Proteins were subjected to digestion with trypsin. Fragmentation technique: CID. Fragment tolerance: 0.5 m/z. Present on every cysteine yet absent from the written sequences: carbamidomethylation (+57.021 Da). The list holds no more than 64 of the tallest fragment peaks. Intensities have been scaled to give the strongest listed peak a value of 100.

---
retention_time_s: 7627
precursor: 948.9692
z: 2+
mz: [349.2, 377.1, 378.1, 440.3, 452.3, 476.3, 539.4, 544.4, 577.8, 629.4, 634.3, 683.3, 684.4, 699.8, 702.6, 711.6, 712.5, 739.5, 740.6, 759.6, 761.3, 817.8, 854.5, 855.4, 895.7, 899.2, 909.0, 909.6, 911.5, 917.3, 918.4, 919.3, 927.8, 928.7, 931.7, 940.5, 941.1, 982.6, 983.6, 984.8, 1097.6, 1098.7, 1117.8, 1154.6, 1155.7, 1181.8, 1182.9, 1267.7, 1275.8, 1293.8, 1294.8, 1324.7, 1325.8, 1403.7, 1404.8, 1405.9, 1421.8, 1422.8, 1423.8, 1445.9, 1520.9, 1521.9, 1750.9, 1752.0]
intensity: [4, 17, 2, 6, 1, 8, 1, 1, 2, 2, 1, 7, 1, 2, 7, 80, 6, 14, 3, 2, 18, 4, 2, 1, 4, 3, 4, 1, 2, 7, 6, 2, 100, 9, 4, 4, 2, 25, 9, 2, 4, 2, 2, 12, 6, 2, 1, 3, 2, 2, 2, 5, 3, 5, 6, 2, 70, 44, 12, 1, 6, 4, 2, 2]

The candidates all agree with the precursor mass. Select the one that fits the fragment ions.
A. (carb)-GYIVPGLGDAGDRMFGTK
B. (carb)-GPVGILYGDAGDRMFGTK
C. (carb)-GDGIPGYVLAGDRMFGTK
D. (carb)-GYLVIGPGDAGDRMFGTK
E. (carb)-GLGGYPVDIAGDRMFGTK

Select A ((carb)-GYIVPGLGDAGDRMFGTK).

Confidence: 90%
Annotation:
m/z 452.3: y4
m/z 739.5: y6
m/z 854.5: y7
m/z 911.5: y8
m/z 982.6: y9
m/z 1097.6: y10
m/z 1154.6: y11
m/z 1267.7: y12
m/z 1324.7: y13
m/z 1421.8: y14
m/z 711.6: y14(2+)
m/z 1520.9: y15
m/z 761.3: y15(2+)
m/z 899.2: y17(2+)
m/z 377.1: b3
m/z 476.3: b4
m/z 1403.7: y14-H2O
m/z 1404.8: y14-NH3
m/z 702.6: y14-H2O(2+)
m/z 349.2: a3
m/z 378.1: b3 isotope
m/z 740.6: y6 isotope
m/z 855.4: y7 isotope
m/z 983.6: y9 isotope
m/z 1098.7: y10 isotope
m/z 1155.7: y11 isotope
m/z 1325.8: y13 isotope
m/z 1405.9: y14-NH3 isotope
m/z 1422.8: y14 isotope
m/z 1521.9: y15 isotope